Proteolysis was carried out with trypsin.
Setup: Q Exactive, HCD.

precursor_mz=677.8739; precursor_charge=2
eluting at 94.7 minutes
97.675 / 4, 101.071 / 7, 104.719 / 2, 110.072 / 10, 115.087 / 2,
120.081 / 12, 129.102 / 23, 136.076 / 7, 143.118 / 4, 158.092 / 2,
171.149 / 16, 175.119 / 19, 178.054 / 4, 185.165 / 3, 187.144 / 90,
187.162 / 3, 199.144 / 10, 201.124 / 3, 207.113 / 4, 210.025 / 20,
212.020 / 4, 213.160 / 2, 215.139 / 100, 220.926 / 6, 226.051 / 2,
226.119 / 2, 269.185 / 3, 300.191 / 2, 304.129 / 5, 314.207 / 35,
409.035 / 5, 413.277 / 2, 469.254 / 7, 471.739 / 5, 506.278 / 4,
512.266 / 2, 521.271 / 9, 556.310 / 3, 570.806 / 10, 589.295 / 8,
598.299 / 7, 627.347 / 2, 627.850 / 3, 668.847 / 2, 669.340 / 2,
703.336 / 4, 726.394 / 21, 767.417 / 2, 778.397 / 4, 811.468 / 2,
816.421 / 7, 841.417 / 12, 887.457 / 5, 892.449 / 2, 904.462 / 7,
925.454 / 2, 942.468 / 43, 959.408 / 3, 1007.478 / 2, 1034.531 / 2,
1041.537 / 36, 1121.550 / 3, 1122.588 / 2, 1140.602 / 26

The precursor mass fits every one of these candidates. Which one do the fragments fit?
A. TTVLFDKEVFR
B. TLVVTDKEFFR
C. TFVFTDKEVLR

TLVVTDKEFFR, listed as B. Count of matched b and y ions: 2 for A, 15 for B and 2 for C.

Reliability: high
Peak identities: 120.08 = F immonium, 158.09 = y1-NH3, 171.15 = int. VV-CO, 175.12 = y1, 185.17 = int. LV-CO, 187.14 = a2, 199.14 = int. VV, 201.12 = int. VT, 213.16 = int. LV, 215.14 = b2, 300.19 = int. VVT, 314.21 = b3, 413.28 = b4, 469.25 = y3, 471.74 = y7²⁺, 512.27 = y8-H2O²⁺, 521.27 = y8²⁺, 570.81 = y9²⁺, 598.30 = y4, 627.35 = y10²⁺, 627.85 = y10²⁺ M+1, 726.39 = y5, 841.42 = y6, 942.47 = y7, 1041.54 = y8, 1122.59 = y9-H2O, 1140.60 = y9